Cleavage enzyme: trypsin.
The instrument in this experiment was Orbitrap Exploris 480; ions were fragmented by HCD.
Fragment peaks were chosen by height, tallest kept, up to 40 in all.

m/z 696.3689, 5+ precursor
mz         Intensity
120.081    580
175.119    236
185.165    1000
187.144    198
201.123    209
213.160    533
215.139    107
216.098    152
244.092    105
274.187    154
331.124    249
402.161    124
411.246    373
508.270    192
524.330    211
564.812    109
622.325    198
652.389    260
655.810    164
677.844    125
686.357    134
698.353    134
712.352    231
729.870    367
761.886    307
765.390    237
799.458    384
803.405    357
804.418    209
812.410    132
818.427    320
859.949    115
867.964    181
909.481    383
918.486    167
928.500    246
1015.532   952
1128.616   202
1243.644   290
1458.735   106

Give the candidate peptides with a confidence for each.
{"VLFSEVSPRPHDTGLVTLASQDISEFQIHVR": "99%"}

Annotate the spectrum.
175.119 -> y1 +R, 274.187 -> y2 +V, 411.246 -> y3 +H, 524.330 -> y4 +I, 652.389 -> y5 +Q, 799.458 -> y6 +F, 928.500 -> y7 +E, 1015.532 -> y8 +S, 508.270 -> y8(2+), 1128.616 -> y9 +I, 564.812 -> y9(2+), 1243.644 -> y10 +D, 622.325 -> y10(2+), 686.357 -> y11(2+) +Q, 1458.735 -> y12 +S, 729.870 -> y12(2+), 765.390 -> y13(2+) +A, 213.160 -> b2 +VL, 761.886 -> b14(2+), 818.427 -> b15(2+) +L, 867.964 -> b16(2+) +V, 918.486 -> b17(2+) +T, 677.844 -> y11-NH3(2+), 909.481 -> b17-H2O(2+), 185.165 -> a2, 187.144 -> int TL-CO, 201.123 -> int VT, 215.139 -> int TL, 216.098 -> int SQ, 244.092 -> int QD, 331.124 -> int SQD, 402.161 -> int ASQD, 120.081 -> imm(F)